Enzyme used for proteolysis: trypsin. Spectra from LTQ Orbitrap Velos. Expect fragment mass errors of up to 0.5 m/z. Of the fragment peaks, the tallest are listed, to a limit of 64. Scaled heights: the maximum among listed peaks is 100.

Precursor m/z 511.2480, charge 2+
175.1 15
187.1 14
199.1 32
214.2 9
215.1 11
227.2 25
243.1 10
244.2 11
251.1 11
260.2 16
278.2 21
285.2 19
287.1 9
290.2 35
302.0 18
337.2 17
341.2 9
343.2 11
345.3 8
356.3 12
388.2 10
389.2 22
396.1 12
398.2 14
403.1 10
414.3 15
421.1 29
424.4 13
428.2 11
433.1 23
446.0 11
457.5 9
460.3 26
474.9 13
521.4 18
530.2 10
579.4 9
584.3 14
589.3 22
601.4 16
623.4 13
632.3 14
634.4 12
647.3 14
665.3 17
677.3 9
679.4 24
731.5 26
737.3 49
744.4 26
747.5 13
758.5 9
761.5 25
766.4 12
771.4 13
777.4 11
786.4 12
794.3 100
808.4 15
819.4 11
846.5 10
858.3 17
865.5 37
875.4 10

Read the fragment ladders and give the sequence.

The neutral mass calculated from the precursor m/z 511.2480 and charge 2+ is 1020.481 Da.

Stepping through the y ions from the C-terminus, beginning from water plus a proton (19.018):
y2 278.2: +259.2 = a gap that could be C(+57.02) + V, or K/Q + M
y(n) 421.1: +142.9 = an unread stretch
y(n) 623.4: +202.3 = a gap that could be A + M, or D + S, or T + T
y(n) 737.3: +113.9 = N
y(n) 865.5: +128.2 = K/Q
Last y ion to whole peptide (MH+): 156.0 = a gap that could be R, or G + V

b ions read from the N-terminal end; the starting point is a proton (1.007):
b(n) 285.2: +284.2 = a gap that could be F + H, or H + M(+15.99), or K/Q + R
b(n) 530.2: +245.0 = a gap that could be M + N
b(n) 601.4: +71.2 = A
b(n) 744.4: +143.0 = an unread stretch
b(n) 875.4: +131.0 = M
What remains between the final b ion and the whole peptide (MH+, less water)? 128.1 = K/Q

Across the two ladders, b 530.2 to the complement of y 623.4: 131.1 = M

Combined: (156.0 Da)(K/Q)NMA(143.0 Da)M(K/Q). These steps give only the mass of each gap.

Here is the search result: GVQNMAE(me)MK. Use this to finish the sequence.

GV accounts for the 156.0 gap (calc. 156.090).
E(me) accounts for the 143.0 gap (calc. 143.058).
Peptide mass: 1020.473 Da (calculated).

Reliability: 90%
Fragment assignments:
ion	m/z
y2-H2O	260.2
y2	278.2
b3	285.2
y3	421.1
b5	530.2
b6-NH3	584.3
b6	601.4
y5	623.4
y6	737.3
b7	744.4
y7	865.5
b8	875.4